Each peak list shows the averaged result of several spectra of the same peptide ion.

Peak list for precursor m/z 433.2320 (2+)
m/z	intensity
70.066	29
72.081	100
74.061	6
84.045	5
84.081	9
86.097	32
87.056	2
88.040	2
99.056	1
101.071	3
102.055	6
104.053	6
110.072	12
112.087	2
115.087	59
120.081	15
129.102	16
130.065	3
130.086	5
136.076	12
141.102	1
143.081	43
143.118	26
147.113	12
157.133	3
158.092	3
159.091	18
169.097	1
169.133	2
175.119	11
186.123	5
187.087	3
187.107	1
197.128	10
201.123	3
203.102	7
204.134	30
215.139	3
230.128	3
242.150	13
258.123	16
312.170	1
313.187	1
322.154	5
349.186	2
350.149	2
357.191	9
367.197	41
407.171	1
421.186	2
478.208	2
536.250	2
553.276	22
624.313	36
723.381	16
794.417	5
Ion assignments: y1 +K = 147.113; y2 +G = 204.134; y3 +Y = 367.197; y4 +W = 553.276; y5 +A = 624.313; y6 +V = 723.381; y7 +A = 794.417; b2 +AA = 143.081; b3 +V = 242.150; b4 +A = 313.187; y1-H2O = 129.102; y1-NH3 = 130.086; y2-H2O = 186.123; y2-NH3 = 187.107; y3-H2O = 349.186; y4-NH3 = 536.250; a2 = 115.087; internal-AW-CO = 230.128; internal-AW = 258.123; internal-WY-CO = 322.154; internal-WY = 350.149; internal-VAW = 357.191; internal-WYG = 407.171; internal-AWY = 421.186; internal-AWYG = 478.208; immonium V = 72.081; immonium K-NH3 = 84.081; immonium Y = 136.076; immonium W = 159.091
Proposed sequence: AAVAWYGK
Estimated confidence: 99%
PTMs: none; Formula: C42H60N10O10; Calculated monoisotopic mass: 864.4494 Da; Explained intensity: 71%; Cleavages seen: 7 of 7; Protein's organism: Escherichia coli; Order taken from the database: none

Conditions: The sample originates from Escherichia coli. Which fragmentation method? HCD.